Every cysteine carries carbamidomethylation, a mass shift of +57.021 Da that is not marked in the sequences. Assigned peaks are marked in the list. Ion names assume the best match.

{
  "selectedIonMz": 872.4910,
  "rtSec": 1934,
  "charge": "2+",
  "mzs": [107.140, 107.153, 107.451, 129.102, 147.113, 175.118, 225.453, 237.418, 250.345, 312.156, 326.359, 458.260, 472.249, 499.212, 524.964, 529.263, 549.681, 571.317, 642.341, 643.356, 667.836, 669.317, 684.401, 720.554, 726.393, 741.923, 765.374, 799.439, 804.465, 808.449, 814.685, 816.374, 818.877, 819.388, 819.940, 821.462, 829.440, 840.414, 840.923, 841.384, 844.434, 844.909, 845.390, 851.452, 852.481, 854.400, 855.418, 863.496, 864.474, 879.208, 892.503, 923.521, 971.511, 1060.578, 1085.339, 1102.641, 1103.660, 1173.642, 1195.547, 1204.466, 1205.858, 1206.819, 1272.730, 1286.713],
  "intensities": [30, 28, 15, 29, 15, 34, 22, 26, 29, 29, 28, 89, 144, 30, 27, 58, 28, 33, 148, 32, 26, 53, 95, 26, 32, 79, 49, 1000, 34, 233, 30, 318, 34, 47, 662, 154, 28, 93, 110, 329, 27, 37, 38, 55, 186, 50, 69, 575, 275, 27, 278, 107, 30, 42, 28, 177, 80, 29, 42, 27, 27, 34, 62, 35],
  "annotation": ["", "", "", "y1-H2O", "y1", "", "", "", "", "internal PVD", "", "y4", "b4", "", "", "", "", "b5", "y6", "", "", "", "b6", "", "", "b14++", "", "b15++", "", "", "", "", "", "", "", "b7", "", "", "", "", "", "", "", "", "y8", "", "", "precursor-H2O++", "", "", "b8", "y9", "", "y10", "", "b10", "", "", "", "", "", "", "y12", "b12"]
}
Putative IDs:
* LRSDVIHAPLPSPVDK, 0.99
Calculated monoisotopic mass: 1742.9679 Da
Explained intensity: 49%
Order taken from the database: L1-D4, P9-L10, P11-S12, P13-V14

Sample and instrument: The sample: run type: standard. Fragmentation used: HCD. Material: synthetic peptides.